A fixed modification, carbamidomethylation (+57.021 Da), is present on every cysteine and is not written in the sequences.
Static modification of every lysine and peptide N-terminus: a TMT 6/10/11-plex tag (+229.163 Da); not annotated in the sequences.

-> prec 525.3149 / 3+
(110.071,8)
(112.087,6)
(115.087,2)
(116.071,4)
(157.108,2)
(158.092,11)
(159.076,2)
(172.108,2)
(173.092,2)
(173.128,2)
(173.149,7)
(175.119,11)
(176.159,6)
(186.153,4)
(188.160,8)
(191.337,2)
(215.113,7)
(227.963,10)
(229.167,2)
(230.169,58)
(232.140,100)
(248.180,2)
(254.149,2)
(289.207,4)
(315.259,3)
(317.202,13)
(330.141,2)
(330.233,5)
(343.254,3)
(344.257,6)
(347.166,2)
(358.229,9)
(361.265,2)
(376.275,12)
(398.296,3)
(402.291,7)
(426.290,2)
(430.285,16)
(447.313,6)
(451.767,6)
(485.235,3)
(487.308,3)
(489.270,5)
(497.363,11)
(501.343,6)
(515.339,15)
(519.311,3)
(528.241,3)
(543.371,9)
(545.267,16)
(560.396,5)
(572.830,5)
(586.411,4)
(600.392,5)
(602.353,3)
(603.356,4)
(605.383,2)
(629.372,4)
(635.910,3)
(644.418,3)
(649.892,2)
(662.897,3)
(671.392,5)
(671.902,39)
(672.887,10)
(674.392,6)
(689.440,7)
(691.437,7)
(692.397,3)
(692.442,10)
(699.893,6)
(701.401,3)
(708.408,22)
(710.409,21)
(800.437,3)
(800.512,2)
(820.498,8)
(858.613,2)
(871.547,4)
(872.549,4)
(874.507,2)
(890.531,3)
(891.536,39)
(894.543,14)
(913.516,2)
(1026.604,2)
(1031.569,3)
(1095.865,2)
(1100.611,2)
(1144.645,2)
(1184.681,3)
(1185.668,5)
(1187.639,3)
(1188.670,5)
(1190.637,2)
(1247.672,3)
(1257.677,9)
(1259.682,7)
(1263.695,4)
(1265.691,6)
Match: SIIEKPTDGR
ID confidence: near certain
Next best: -
Modifications: only the fixed ones | Elemental formula: C63[13C]8H122N16[15N]2O21 | Monoisotopic mass: 1572.9241 Da | Mass error: -0.8 ppm | Share of listed intensity explained: 47% | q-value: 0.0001 | Protein: Angiotensin-converting enzyme (Ance, Q10714) | Species: Drosophila melanogaster | Precursor neutral mass: 1572.923 Da | Order not fixed by the main ion series: P6-T7
What each peak is:
  112.087 imm R-NH3
  157.108 y(1)-H2O
  158.092 y(1)-NH3
  175.119 y(1)
  215.113 y(2)-NH3
  230.169 tag ion
  232.140 y(2)
  289.207 a(1)
  317.202 b(1)
  330.141 y(3)-NH3
  347.166 y(3)
  402.291 a(2)
  430.285 b(2)
  451.767 y(6)(2+)
  515.339 b(5)(2+)
  519.311 precursor-H2O(3+)
  528.241 y(5)-NH3
  543.371 b(3)
  545.267 y(5)
  572.830 y(8)(2+)
  600.392 int IEK
  605.383 b(7)-H2O(2+)
  629.372 y(9)(2+)
  662.897 b(8)-H2O(2+)
  671.392 int KPTD
  671.902 b(8)(2+)
  1031.569 y(7)
  1144.645 y(8)

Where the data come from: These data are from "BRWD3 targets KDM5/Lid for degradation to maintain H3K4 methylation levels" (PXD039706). The biological material was derived from Drosophila melanogaster. Experimental condition: material: embryos; time: 18-24 h after egg laying; extract: anti-HA immunoprecipitation; mixed conditions: BRWD3-HA IP and Oregon-R control IP, 3 replicates each. The peptides result from digestion with trypsin. Mass spectrometer: Orbitrap Fusion. Fragmentation method: HCD.